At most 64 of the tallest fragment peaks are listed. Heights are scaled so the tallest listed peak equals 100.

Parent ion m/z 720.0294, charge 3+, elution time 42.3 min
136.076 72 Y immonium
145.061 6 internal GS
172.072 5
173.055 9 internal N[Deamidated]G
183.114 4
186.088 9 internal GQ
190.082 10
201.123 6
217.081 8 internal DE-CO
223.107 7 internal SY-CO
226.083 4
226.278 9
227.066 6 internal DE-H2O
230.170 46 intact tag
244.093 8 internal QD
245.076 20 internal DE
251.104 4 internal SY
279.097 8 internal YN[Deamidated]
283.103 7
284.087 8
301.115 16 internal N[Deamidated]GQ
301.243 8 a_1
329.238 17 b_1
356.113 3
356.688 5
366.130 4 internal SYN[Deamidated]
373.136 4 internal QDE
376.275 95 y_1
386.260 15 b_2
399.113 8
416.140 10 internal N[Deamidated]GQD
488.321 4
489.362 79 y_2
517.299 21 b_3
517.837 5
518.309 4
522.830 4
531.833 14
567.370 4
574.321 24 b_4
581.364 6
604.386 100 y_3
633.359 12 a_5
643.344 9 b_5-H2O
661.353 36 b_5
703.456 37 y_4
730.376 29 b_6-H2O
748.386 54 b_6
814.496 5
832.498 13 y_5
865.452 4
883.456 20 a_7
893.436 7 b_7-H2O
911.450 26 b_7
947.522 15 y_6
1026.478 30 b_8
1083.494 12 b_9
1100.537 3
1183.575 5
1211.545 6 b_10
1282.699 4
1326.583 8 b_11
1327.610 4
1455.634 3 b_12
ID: [TMT6plex]-VGMGSSYN[Deamidated]GQDEVDIK[TMT6plex]
Posterior probability: 0.99
Intensity explained: 87%
Protein: Alpha-ketoglutarate-dependent dioxygenase FTO (FTO, Q9C0B1)
Precursor neutral mass: 2157.066 Da

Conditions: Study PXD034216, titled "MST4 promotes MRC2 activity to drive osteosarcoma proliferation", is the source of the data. The origin of the sample is Homo sapiens. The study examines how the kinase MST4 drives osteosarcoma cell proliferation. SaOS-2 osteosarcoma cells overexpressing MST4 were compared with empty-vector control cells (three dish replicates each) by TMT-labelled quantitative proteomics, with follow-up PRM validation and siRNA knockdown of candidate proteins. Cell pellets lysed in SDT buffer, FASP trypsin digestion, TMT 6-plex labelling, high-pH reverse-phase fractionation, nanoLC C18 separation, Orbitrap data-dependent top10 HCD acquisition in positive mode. Experimental condition: strain: SaOS-2; material: osteosarcoma cells; tmt mix: MST4 overexpression and empty vector control, three replicates each. Digestion protease: trypsin. Acquisition details: instrument Orbitrap Fusion, fragmentation HCD.